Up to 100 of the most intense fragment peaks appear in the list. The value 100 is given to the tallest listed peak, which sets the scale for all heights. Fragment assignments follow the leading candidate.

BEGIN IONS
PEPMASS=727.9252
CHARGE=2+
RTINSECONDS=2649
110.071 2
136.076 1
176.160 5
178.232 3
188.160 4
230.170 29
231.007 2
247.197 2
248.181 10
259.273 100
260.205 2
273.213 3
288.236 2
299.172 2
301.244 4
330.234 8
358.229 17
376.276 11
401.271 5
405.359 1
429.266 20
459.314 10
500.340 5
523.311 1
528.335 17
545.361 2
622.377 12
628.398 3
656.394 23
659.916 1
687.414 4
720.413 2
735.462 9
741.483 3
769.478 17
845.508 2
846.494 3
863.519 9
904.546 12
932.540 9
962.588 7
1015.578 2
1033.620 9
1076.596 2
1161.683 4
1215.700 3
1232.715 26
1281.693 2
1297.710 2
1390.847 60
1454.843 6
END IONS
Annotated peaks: [(136.076, "imm(Y)"), (230.170, "cleaved tag"), (299.172, "int AVQ"), (330.234, "a1"), (358.229, "b1"), (376.276, "y1"), (401.271, "a2"), (429.266, "b2"), (459.314, "y2-CH4SO"), (500.340, "a3"), (523.311, "y2"), (528.335, "b3"), (622.377, "y3-CH4SO"), (628.398, "a4"), (656.394, "b4"), (735.462, "y4-CH4SO"), (741.483, "a5"), (769.478, "b5"), (863.519, "y5-CH4SO"), (904.546, "a6"), (932.540, "b6"), (962.588, "y6-CH4SO"), (1015.578, "b7-CH4SO"), (1033.620, "y7-CH4SO"), (1454.843, "p")]
Leading candidate: (+229.16)-QAVQLYM(+15.99)K(+229.16)
Reliability: almost certain, 99%
Share of listed intensity explained: 49% | Backbone bonds with an ion: 7 of 7 | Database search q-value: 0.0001 | Source protein: Probable N-acetyl-LL-diaminopimelate aminotransferase (dapX, P16524) | Taxon: Bacillus subtilis | Observed mass: 1453.836 Da | Order taken from the database: none

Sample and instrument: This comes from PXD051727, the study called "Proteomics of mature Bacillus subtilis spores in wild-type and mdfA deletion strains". The biological material was derived from Bacillus subtilis PY79. The sample: strain: PY79; material: mature spores; extract: high pH reversed-phase peptide fraction; fraction: 5. Cleavage enzyme: trypsin. Data were collected on Orbitrap Fusion.